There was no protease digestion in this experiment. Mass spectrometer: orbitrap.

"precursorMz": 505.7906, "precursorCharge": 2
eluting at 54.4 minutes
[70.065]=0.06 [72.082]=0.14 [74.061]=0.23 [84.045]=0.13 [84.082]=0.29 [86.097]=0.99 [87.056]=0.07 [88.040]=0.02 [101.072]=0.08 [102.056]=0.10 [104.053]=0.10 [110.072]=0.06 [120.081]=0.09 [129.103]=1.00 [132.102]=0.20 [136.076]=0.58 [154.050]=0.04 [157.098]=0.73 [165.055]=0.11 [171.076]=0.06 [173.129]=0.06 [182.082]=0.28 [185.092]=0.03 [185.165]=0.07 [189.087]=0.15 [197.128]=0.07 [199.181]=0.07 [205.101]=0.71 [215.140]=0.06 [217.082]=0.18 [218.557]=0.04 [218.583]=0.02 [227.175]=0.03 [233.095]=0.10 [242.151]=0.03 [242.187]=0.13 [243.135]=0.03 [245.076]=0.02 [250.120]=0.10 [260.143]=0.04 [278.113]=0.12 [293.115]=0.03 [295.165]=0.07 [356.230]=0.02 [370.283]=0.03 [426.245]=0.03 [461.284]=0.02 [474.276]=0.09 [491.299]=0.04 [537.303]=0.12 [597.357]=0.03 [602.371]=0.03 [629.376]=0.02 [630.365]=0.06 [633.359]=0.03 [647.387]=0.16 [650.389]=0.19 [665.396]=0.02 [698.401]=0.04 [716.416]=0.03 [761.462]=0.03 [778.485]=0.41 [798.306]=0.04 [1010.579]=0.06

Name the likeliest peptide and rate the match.
* TMKLKNYL - near certain

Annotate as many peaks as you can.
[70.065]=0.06 [unassigned] [72.082]=0.14 [unassigned] [74.061]=0.23 [a1] [84.045]=0.13 [unassigned] [84.082]=0.29 [imm(K-17)] [86.097]=0.99 [imm(L/I)] [87.056]=0.07 [imm(N)] [88.040]=0.02 [unassigned] [101.072]=0.08 [unassigned] [102.056]=0.10 [unassigned] [104.053]=0.10 [imm(M)] [110.072]=0.06 [unassigned] [120.081]=0.09 [unassigned] [129.103]=1.00 [unassigned] [132.102]=0.20 [y1] [136.076]=0.58 [imm(Y)] [154.050]=0.04 [unassigned] [157.098]=0.73 [unassigned] [165.055]=0.11 [unassigned] [171.076]=0.06 [unassigned] [173.129]=0.06 [unassigned] [182.082]=0.28 [unassigned] [185.092]=0.03 [unassigned] [185.165]=0.07 [unassigned] [189.087]=0.15 [unassigned] [197.128]=0.07 [unassigned] [199.181]=0.07 [unassigned] [205.101]=0.71 [a2] [215.140]=0.06 [unassigned] [217.082]=0.18 [unassigned] [218.557]=0.04 [unassigned] [218.583]=0.02 [unassigned] [227.175]=0.03 [unassigned] [233.095]=0.10 [b2] [242.151]=0.03 [unassigned] [242.187]=0.13 [int. KL] [243.135]=0.03 [unassigned] [245.076]=0.02 [unassigned] [250.120]=0.10 [int. NY-28] [260.143]=0.04 [int. MK] [278.113]=0.12 [int. NY] [293.115]=0.03 [unassigned] [295.165]=0.07 [y2] [356.230]=0.02 [int. LKN] [370.283]=0.03 [int. KLK] [426.245]=0.03 [unassigned] [461.284]=0.02 [unassigned] [474.276]=0.09 [b4] [491.299]=0.04 [unassigned] [537.303]=0.12 [y4] [597.357]=0.03 [unassigned] [602.371]=0.03 [b5] [629.376]=0.02 [unassigned] [630.365]=0.06 [unassigned] [633.359]=0.03 [y5-17] [647.387]=0.16 [unassigned] [650.389]=0.19 [y5] [665.396]=0.02 [unassigned] [698.401]=0.04 [b6-18] [716.416]=0.03 [b6] [761.462]=0.03 [y6-17] [778.485]=0.41 [y6] [798.306]=0.04 [unassigned] [1010.579]=0.06 [precursor]

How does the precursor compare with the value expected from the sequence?
Referenced to the computed m/z of 505.7888, the error is +3.6 ppm.

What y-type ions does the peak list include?
y1, y2, y4, y5 and y6.

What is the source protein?
AF4/FMR2 family member 4 (AFF4, Q9UHB7), residues 980 to 987.